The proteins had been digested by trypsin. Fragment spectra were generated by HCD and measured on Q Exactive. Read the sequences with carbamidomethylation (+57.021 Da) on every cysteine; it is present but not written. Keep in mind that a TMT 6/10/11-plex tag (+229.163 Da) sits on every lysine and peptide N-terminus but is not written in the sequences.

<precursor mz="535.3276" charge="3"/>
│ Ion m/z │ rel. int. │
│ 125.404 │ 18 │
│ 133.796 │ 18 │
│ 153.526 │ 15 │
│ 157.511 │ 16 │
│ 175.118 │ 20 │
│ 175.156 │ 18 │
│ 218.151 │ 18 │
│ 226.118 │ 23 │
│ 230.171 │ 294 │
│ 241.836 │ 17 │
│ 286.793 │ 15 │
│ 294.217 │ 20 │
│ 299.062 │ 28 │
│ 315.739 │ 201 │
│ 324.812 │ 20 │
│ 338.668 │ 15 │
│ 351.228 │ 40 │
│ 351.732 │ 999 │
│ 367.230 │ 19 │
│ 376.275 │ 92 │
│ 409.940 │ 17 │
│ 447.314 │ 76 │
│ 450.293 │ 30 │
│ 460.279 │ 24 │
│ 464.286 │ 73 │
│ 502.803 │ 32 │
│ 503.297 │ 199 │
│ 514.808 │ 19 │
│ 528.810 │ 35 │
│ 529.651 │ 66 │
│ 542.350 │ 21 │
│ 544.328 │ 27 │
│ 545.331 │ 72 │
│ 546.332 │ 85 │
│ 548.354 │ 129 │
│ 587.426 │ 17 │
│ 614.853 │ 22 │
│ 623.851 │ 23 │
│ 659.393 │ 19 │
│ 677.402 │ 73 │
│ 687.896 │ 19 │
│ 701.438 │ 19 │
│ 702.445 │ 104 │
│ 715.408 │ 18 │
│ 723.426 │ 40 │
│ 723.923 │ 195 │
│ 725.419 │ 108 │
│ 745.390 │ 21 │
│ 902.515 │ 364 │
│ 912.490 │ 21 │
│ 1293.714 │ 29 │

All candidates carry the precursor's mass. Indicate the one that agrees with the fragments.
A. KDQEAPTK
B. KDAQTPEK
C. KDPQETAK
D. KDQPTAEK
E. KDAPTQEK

C = KDPQETAK.

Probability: 0.99
Fragment matches: 351.732 (b2++), 902.515 (y6), 230.171 (intact tag), 548.354 (y3), 702.445 (b2), 376.275 (y1), 447.314 (y2), 464.286 (b4++), 677.402 (y4), 529.651 (parent-NH3+++), 528.810 (b5++), 226.118 (internal PQ), 614.853 (b7++), 294.217 (b1++), 659.393 (y4-H2O), 587.426 (b1)